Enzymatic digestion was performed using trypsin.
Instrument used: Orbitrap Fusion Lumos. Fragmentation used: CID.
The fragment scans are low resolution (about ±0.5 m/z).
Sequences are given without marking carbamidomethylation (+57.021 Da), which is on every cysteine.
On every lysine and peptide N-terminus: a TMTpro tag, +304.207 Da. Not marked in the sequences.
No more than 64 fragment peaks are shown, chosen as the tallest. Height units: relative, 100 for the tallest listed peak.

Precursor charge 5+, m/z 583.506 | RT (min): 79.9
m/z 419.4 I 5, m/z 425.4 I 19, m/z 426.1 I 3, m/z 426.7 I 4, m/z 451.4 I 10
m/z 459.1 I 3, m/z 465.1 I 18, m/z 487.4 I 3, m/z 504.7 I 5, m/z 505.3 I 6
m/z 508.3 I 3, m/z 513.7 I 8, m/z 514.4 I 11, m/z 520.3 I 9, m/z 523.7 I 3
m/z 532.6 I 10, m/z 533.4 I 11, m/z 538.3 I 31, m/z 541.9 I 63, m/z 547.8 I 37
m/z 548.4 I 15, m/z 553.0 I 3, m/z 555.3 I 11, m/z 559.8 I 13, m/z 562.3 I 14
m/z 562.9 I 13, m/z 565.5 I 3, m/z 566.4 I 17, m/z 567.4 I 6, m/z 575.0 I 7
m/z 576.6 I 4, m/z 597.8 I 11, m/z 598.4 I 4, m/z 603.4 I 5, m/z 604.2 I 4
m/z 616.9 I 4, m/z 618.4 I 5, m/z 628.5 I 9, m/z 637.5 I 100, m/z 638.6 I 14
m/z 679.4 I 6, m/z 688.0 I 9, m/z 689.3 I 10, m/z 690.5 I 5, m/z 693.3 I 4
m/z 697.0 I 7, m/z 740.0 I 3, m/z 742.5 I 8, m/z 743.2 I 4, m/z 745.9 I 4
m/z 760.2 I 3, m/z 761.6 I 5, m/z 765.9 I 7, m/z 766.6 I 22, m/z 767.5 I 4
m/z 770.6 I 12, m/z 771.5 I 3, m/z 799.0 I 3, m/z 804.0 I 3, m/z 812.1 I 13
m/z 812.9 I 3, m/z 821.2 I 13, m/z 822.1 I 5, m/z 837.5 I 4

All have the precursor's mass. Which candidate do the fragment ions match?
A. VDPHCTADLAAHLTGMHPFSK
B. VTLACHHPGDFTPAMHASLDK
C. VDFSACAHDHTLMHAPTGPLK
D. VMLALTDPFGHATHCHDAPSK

B - VTLACHHPGDFTPAMHASLDK.

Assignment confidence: firm, 99%
Interpreted peaks: 451.4 is y(1); 505.3 is b(2); 547.8 is b(12) 3+; 548.4 is y(2)-H2O; 566.4 is y(2); 567.4 is y(2) iso1; 618.4 is b(3); 637.5 is y(9) 2+ or y(15)-H2O 3+; 688.0 is y(10) 2+ or b(10)-H2O 2+; 689.3 is b(4) or y(16) 3+; 766.6 is y(4); 767.5 is y(4) iso1; 770.6 is b(11) 2+; 812.1 is b(12)-H2O 2+; 821.2 is b(12) 2+; 837.5 is y(5)